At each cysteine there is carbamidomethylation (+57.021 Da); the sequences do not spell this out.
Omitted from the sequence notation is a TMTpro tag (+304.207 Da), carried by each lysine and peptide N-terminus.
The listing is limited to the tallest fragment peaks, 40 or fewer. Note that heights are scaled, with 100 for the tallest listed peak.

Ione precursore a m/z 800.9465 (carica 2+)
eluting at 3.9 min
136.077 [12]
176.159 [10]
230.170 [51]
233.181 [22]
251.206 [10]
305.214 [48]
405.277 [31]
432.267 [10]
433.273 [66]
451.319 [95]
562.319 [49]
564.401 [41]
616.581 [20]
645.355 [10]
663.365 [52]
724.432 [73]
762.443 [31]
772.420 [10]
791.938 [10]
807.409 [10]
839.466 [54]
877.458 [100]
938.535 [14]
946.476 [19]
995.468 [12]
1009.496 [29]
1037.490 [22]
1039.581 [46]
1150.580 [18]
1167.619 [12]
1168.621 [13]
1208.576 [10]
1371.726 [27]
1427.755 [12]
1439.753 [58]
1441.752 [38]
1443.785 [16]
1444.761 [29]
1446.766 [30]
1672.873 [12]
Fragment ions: y(1) +K 451.319; y(2) +L 564.401; y(3) +C 724.432; y(4) +D 839.466; y(5) +V 938.535; y(6) +T 1039.581; y(7) +E 1168.621; b(1) +Q 433.273; b(2) +E 562.319; b(3) +T 663.365; b(4) +V 762.443; b(5) +D 877.458; b(6) +C 1037.490; b(7) +L 1150.580; b(3)-H2O 645.355; a(1) 405.277; a(6) 1009.496; p-H2O(2+) 791.938; whole tag 305.214
Ranked matches: {"QETVDCLK": "secure"}
Modified residues: only the fixed ones
Chemical formula: C56[13C]14H119N13[15N]4O22S
Calculated mass: 1599.8787 Da
Error: -0.2 ppm
Matched intensity: 65%
Cleavages seen: 7 of 7

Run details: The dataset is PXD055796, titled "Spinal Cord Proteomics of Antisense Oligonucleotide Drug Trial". Sample source (organism): Homo sapiens. Sample conditions: run type: fraction series; material: spinal cord tissue; extract: high-pH reversed-phase peptide fraction; fraction: 62. Proteolytic enzyme: trypsin. Measured on Orbitrap Astral (HCD).